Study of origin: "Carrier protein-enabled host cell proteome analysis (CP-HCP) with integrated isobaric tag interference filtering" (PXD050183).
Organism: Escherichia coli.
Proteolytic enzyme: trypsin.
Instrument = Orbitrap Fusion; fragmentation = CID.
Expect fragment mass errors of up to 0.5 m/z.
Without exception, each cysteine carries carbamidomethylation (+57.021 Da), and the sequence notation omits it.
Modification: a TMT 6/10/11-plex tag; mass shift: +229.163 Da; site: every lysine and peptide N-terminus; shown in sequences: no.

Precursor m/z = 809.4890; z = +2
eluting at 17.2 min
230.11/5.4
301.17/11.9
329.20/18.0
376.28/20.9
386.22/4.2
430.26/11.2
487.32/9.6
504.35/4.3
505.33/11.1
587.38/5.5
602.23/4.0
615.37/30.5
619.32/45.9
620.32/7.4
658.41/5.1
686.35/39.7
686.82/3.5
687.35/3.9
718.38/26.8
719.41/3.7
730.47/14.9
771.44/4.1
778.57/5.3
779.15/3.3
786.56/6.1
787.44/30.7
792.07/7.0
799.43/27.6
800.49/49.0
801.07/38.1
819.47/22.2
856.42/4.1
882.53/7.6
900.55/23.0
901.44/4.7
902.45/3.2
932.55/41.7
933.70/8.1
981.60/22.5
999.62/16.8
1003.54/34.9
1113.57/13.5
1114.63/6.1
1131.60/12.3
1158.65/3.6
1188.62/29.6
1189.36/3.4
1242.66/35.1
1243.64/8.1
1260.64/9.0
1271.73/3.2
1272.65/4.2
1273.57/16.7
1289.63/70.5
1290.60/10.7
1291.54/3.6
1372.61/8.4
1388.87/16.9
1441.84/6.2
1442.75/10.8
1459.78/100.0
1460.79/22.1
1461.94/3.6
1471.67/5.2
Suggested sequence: VTGQALTVNEK
Estimated probability: 99%
Chemical formula: C65[13C]8H126N16[15N]2O22 | Calculated mass: 1616.9503 Da | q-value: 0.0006 | Protein's organism: Escherichia coli | Neutral mass: 1616.963 Da | Residues the ladder does not order: none
Identified fragments: {"376.28": "y1", "505.33": "y2", "619.32": "y3", "718.38": "y4", "819.47": "y5", "932.55": "y6", "1003.54": "y7", "1131.60": "y8", "1188.62": "y9", "1289.63": "y10", "329.20": "b1", "430.26": "b2", "487.32": "b3", "615.37": "b4", "686.35": "b5", "799.43": "b6", "900.55": "b7", "999.62": "b8", "1113.57": "b9", "1242.66": "b10", "602.23": "y3-NH3", "1271.73": "y10-H2O", "1272.65": "y10-NH3", "882.53": "b7-H2O", "981.60": "b8-H2O", "301.17": "a1", "587.38": "a4", "658.41": "a5", "771.44": "a6", "800.49": "precursor-H2O++", "620.32": "y3 isotope", "719.41": "y4 isotope", "901.44": "b7 isotope", "933.70": "y6 isotope", "1243.64": "b10 isotope", "1290.60": "y10 isotope"}